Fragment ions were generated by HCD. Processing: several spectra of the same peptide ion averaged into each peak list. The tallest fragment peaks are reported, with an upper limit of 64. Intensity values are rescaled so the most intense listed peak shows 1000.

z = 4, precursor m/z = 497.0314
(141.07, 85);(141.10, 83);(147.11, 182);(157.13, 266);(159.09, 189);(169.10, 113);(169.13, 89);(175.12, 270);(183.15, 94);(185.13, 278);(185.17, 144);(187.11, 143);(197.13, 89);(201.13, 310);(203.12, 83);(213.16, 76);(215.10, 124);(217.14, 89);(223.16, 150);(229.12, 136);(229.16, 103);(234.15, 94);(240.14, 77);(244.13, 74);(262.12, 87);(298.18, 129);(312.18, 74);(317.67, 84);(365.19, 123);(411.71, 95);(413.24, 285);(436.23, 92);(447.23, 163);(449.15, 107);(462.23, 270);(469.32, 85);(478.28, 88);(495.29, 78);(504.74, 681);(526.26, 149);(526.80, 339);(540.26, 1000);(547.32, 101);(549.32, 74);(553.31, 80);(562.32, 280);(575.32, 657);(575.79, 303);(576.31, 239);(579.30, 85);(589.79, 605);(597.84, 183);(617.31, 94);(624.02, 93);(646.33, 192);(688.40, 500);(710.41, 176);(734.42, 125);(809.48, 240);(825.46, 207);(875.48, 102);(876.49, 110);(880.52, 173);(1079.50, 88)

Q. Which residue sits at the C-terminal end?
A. Arginine, written R.

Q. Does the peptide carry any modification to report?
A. No.

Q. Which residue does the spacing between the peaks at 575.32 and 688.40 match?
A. Measured gap 113.08 versus residue mass 113.08: a match to leucine or isoleucine (L/I).

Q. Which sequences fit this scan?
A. VRHDAVLAAGGLHIIGTER - 99%

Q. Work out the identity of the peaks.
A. y1 at 175.12 | int. GGLH at 365.19 | y7++ at 413.24 | y4 at 462.23 | y10++ at 526.80 | y11-H2O++ at 553.31 | y11++ at 562.32 | y5 at 575.32 | b5 at 579.30 | y12++ at 597.84 | y6 at 688.40 | y7 at 825.46

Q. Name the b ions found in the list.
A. b5.